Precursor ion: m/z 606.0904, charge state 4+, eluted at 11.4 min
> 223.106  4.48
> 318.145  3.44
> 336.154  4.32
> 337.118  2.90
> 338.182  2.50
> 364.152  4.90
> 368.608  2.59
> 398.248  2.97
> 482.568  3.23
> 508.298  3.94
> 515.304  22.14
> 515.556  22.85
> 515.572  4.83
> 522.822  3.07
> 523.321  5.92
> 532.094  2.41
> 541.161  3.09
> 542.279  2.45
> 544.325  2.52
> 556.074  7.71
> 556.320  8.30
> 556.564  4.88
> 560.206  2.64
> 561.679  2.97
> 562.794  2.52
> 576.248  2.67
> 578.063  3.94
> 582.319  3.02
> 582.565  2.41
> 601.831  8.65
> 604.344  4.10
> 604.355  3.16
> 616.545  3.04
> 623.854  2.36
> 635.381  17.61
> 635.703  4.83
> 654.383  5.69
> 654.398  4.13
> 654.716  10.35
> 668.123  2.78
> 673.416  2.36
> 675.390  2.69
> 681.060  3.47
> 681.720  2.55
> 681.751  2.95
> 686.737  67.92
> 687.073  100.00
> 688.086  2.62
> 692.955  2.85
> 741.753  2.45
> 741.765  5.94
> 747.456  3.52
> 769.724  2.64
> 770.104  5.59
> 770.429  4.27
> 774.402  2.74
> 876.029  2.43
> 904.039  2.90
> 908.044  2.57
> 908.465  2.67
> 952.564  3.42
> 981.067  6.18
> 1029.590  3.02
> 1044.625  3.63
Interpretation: [+42.0106]-ASYPGPGKSKAKYPFKKRAGLQ
How sure: 90%
Alternatives: none close
Elemental formula: C112H177N31O29; Calculated mass: 2420.3328 Da; Intensity explained: 71%; Backbone bonds with an ion: 9 of 21; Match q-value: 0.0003; Protein: AMP deaminase 2 (Ampd2, Q9DBT5); Protein's organism: Mus musculus; Observed mass: 2420.332 Da
Identified fragments: 544.33 y(5), 1044.63 y(9), 522.82 y(9)^2, 604.36 y(10)^2, 904.04 y(16)^2, 952.56 y(17)^2, 635.38 y(17)^3, 981.07 y(18)^2, 654.38 y(18)^3, 1029.59 y(19)^2, 686.74 y(19)^3, 515.30 y(19)^4, 556.07 y(20)^4, 770.10 y(21)^3, 364.15 b(3), 336.15 a(3), 601.83 parent-17^4, 318.15 internal YPG, 398.25 internal RAGL, 515.56 y(19)^4 13C, 556.32 y(20)^4 13C, 654.72 y(18)^3 13C, 687.07 y(19)^3 13C

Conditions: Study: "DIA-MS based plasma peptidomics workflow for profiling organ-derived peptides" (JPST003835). The specimen is from Mus musculus. Experimental condition: material: kidney; extract: endogenous peptide extract. Digestion enzyme: none used. MS instrument: timsTOF HT.